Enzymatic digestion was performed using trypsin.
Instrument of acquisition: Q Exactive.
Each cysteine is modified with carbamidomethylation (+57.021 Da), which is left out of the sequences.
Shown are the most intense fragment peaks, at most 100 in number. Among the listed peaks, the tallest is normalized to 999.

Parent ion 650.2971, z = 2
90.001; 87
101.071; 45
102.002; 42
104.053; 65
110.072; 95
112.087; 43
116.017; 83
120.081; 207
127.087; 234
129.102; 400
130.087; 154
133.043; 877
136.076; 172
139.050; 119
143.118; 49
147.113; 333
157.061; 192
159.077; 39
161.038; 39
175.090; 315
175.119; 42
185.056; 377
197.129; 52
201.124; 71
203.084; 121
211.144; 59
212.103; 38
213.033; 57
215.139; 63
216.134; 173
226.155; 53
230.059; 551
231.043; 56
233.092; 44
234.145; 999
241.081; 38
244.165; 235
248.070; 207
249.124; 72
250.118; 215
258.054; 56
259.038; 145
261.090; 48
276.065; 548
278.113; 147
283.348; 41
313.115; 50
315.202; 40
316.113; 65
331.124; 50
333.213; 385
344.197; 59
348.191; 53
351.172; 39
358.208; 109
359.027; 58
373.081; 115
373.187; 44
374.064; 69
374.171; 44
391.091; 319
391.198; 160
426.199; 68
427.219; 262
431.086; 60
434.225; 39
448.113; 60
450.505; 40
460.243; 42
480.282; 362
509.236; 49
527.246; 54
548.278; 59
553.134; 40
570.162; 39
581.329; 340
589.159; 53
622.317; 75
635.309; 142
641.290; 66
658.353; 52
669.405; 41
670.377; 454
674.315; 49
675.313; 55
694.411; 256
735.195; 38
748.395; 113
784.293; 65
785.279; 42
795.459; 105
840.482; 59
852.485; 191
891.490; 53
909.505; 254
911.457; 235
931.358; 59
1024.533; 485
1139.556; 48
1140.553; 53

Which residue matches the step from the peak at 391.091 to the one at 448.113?
The residue mass of glycine (G) is 57.021, which matches the gap of 57.022.

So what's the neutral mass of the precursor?
1298.580 Da; that is (m/z − 1.00728) times 2.

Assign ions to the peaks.
147.113 [y1 +K], 234.145 [y2 +S], 333.213 [y3 +V], 480.282 [y4 +F], 581.329 [y5 +T], 694.411 [y6 +L], 795.459 [y7 +T], 852.485 [y8 +G], 909.505 [y9 +G], 1024.533 [y10 +D], 1139.556 [y11 +D], 276.065 [b2 +CD], 391.091 [b3 +D], 448.113 [b4 +G], 129.102 [y1-H2O], 130.087 [y1-NH3], 216.134 [y2-H2O], 315.202 [y3-H2O], 891.490 [y9-H2O], 258.054 [b2-H2O], 373.081 [b3-H2O], 133.043 [a1], 248.070 [a2], 641.290 [precursor-H2O++], 159.077 [int. GT], 197.129 [int. TL-H2O], 215.139 [int. TL], 249.124 [int. TF], 331.124 [int. DGGT], 348.191 [int. TFV], 120.081 [Imm-F], 1140.553 [y11 M+1]

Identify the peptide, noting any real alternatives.
CDDGGTLTFVSK
Estimated probability: 99%

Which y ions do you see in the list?
y1, y2, y3, y4, y5, y6, y7, y8, y9, y10 and y11.

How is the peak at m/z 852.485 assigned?
mz=852.485; ion=y8; description=the last 8 residues (GTLTFVSK), charge 1+

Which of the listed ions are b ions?
b2, b3 and b4.